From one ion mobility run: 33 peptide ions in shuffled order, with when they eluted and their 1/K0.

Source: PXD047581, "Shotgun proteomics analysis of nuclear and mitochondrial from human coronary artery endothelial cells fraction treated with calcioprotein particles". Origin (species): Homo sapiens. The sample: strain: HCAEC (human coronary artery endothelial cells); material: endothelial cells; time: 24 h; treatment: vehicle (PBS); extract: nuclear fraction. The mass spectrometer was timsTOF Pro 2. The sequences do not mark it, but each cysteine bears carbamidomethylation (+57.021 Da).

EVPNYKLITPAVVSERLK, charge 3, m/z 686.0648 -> 1/K0 0.979, RT 33.4 min
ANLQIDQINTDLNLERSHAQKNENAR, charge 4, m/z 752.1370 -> 1/K0 0.959, RT 25.3 min
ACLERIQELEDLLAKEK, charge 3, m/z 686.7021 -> 1/K0 0.940, RT 39.6 min
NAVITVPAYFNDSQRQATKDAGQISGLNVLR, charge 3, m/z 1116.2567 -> 1/K0 1.213, RT 41.8 min
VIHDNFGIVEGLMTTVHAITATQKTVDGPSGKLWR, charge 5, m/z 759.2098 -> 1/K0 0.987, RT 49.9 min
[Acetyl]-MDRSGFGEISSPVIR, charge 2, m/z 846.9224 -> 1/K0 1.084, RT 37.2 min
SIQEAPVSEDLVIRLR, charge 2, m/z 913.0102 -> 1/K0 1.162, RT 36.1 min
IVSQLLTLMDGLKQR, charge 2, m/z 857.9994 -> 1/K0 1.175, RT 45.2 min
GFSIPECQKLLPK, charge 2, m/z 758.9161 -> 1/K0 1.104, RT 30.1 min
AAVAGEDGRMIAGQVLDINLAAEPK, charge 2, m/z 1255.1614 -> 1/K0 1.361, RT 41.8 min
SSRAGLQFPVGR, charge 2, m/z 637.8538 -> 1/K0 0.933, RT 18.2 min
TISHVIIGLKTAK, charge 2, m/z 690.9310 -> 1/K0 1.020, RT 16.4 min
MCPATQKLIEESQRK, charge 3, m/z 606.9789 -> 1/K0 0.872, RT 13.8 min
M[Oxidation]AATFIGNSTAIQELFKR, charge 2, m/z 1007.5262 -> 1/K0 1.259, RT 44.1 min
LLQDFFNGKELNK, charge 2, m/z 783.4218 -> 1/K0 1.060, RT 32.5 min
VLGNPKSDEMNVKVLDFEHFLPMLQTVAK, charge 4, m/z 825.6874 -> 1/K0 0.994, RT 49.7 min
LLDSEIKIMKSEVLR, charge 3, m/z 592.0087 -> 1/K0 0.866, RT 35.4 min
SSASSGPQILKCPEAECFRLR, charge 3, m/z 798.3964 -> 1/K0 1.030, RT 28.2 min
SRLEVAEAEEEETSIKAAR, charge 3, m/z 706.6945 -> 1/K0 0.958, RT 18.7 min
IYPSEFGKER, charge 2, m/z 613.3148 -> 1/K0 0.962, RT 12.9 min
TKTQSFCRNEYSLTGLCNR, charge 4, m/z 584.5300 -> 1/K0 0.846, RT 18.9 min
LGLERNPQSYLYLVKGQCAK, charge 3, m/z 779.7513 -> 1/K0 1.022, RT 31.8 min
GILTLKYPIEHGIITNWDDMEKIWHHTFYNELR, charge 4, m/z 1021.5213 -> 1/K0 1.115, RT 49.3 min
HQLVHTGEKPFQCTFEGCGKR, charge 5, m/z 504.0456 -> 1/K0 0.865, RT 13.3 min
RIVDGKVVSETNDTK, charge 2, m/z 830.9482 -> 1/K0 1.039, RT 8.9 min
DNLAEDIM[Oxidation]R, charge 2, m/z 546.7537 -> 1/K0 0.848, RT 18.4 min
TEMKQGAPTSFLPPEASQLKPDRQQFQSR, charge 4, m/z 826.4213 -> 1/K0 1.014, RT 28.7 min
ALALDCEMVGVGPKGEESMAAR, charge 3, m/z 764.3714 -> 1/K0 0.956, RT 31.2 min
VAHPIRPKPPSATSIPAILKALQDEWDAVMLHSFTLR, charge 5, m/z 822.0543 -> 1/K0 1.067, RT 52.7 min
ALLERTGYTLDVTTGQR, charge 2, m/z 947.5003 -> 1/K0 1.154, RT 27.2 min
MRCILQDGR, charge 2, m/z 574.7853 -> 1/K0 0.905, RT 11.1 min
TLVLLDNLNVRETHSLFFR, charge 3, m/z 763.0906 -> 1/K0 0.962, RT 45.2 min
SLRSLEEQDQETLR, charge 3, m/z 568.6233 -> 1/K0 0.828, RT 17.4 min